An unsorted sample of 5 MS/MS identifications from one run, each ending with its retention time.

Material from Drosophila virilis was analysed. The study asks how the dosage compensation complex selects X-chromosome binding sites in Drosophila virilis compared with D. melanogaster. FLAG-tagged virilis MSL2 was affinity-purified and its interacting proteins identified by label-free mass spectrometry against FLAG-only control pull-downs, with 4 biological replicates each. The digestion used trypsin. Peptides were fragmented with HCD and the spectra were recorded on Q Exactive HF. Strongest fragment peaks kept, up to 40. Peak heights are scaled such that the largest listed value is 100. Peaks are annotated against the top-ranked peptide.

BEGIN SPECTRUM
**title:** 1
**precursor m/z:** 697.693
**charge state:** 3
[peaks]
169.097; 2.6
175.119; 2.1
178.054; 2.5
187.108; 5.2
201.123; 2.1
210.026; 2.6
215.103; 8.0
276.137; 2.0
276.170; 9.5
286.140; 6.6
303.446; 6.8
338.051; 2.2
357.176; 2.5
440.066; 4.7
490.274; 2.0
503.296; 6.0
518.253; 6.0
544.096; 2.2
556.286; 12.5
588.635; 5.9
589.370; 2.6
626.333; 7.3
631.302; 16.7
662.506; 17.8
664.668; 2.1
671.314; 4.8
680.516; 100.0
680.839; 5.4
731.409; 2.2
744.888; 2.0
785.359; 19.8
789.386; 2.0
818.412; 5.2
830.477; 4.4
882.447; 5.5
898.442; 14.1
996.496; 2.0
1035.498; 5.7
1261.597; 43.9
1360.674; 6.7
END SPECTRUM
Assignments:
m/z 175.12: y1 +R
m/z 556.29: y4 +AYF
m/z 671.31: y5 +D
m/z 785.36: y6 +N
m/z 898.44: y7 +L
m/z 1035.50: y8 +H
m/z 518.25: y8++
m/z 1261.60: y10 +PE
m/z 631.30: y10++
m/z 1360.67: y11 +V
m/z 680.84: y11++
m/z 744.89: y12++ +K
m/z 818.41: y13++ +F
m/z 882.45: y15++ +GA
m/z 588.64: y15+++
m/z 626.33: y16+++ +L
m/z 996.50: y17++ +D
m/z 664.67: y17+++
m/z 215.10: b2 +VD
m/z 731.41: b7
m/z 830.48: b8 +V
m/z 187.11: a2
m/z 276.14: internal GAF
m/z 276.17: internal FK
m/z 286.14: internal DLG
m/z 357.18: internal DLGA
Top candidate: VDLGAFKVPEHLNDAYFR
Estimated probability: 99%
Elution time: 63.4 minutes

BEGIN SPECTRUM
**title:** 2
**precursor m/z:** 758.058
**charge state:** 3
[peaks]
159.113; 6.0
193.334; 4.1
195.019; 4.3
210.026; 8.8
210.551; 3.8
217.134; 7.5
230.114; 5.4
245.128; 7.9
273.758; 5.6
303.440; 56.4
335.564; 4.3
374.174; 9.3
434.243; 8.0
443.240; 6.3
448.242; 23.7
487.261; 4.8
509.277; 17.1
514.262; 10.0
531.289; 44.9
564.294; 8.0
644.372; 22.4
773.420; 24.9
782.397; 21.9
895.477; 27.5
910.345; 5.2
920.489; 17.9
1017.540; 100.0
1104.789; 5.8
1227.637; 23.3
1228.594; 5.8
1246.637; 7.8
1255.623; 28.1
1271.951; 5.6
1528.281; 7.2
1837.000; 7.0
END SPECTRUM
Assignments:
m/z 434.24: y4
m/z 531.29: y5 +P
m/z 644.37: y6 +L
m/z 773.42: y7 +E
m/z 920.49: y8 +F
m/z 1017.54: y9 +P
m/z 509.28: y9++
m/z 1246.64: y11 +TQ
m/z 443.24: b4
m/z 782.40: b7 +PQN
m/z 895.48: b8 +L
m/z 448.24: b8++
m/z 564.29: b10++ +MT
m/z 1255.62: b11 +Q
m/z 245.13: y2-NH3
m/z 514.26: y5-NH3
m/z 1227.64: a11
m/z 230.11: internal TQ
m/z 374.17: internal PFE
m/z 487.26: internal PFEL
Top candidate: NATRPQNLMTQPFELPATSR
Estimated probability: 99%
Elution time: 59.7 minutes

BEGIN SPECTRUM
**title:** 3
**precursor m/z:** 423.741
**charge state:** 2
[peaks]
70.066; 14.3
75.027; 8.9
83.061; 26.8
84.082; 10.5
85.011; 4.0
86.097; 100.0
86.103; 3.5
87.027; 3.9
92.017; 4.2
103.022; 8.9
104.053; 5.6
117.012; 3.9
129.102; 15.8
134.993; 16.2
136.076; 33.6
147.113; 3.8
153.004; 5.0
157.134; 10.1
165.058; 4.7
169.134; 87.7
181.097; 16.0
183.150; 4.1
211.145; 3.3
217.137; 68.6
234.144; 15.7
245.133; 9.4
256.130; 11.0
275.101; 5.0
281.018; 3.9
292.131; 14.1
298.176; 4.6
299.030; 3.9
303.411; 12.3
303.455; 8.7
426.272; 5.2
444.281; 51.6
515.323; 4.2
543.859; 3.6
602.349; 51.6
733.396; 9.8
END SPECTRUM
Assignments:
m/z 147.11: y1 +K
m/z 234.14: y2 +S
m/z 444.28: y4 +PL
m/z 515.32: y5 +A
m/z 602.35: y6 +S
m/z 733.40: y7 +M
m/z 245.13: b2 +LM
m/z 129.10: y1-H2O
m/z 426.27: y4-H2O
m/z 217.14: a2
m/z 183.15: internal PL-CO
m/z 211.15: internal PL
m/z 256.13: internal SAP
m/z 298.18: internal PLS
m/z 70.07: P immonium
m/z 84.08: K-NH3 immonium
m/z 86.10: L/I immonium
m/z 104.05: M immonium
Top candidate: LMSAPLSK
Estimated probability: 99%
Elution time: 47.5 minutes

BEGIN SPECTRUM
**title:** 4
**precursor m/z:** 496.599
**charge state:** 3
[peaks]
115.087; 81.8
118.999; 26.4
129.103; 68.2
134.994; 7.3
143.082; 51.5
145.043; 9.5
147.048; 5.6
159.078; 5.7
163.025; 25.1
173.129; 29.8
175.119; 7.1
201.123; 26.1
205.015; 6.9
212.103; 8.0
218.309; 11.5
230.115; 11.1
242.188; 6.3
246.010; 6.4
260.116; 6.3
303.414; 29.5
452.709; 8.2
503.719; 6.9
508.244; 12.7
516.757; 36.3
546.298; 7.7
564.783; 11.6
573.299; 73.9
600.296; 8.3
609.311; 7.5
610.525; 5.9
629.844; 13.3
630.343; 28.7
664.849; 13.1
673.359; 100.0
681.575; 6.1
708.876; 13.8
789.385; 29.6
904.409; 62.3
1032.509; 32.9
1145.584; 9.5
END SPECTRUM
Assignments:
m/z 546.30: y4
m/z 789.39: y6 +NE
m/z 904.41: y7 +D
m/z 452.71: y7++
m/z 1032.51: y8 +K
m/z 516.76: y8++
m/z 1145.58: y9 +L
m/z 573.30: y9++
m/z 629.84: y10++ +L
m/z 673.36: y11++ +S
m/z 708.88: y12++ +A
m/z 143.08: b2 +AA
m/z 230.12: b3 +S
m/z 129.10: y1-H2O
m/z 508.24: y8-NH3++
m/z 564.78: y9-NH3++
m/z 664.85: y11-NH3++
m/z 212.10: b3-H2O
m/z 115.09: a2
m/z 159.08: internal AS
m/z 173.13: internal SL-CO
m/z 201.12: internal SL
m/z 242.19: internal LK
Top candidate: AASLLKDNEENRK
Estimated probability: 99%
Elution time: 37.9 minutes

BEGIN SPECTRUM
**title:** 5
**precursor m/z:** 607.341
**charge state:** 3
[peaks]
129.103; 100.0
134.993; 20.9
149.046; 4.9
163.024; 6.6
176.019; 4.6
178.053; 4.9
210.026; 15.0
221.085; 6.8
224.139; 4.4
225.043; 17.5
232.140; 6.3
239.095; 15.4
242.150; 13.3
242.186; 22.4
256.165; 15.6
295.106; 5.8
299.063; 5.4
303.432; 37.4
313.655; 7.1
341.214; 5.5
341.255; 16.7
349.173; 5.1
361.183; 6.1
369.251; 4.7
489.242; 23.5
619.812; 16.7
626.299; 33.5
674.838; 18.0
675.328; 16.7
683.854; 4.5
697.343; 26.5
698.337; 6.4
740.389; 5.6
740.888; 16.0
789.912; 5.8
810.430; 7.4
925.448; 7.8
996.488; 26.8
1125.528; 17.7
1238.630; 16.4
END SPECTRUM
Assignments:
m/z 232.14: y2 +GR
m/z 361.18: y3 +E
m/z 489.24: y4 +Q
m/z 626.30: y5 +H
m/z 313.66: y5++
m/z 697.34: y6 +A
m/z 349.17: y6++
m/z 810.43: y7 +I
m/z 925.45: y8 +D
m/z 996.49: y9 +A
m/z 1125.53: y10 +E
m/z 619.81: y11++ +L
m/z 740.39: y13++ +LQ
m/z 789.91: y14++ +V
m/z 242.19: b2 +LK
m/z 341.26: b3 +V
m/z 674.84: y12-H2O++
m/z 675.33: y12-NH3++
m/z 242.15: internal LQ
Top candidate: LKVLQLEADIAHQEGR
Estimated probability: 99%
Elution time: 57.7 minutes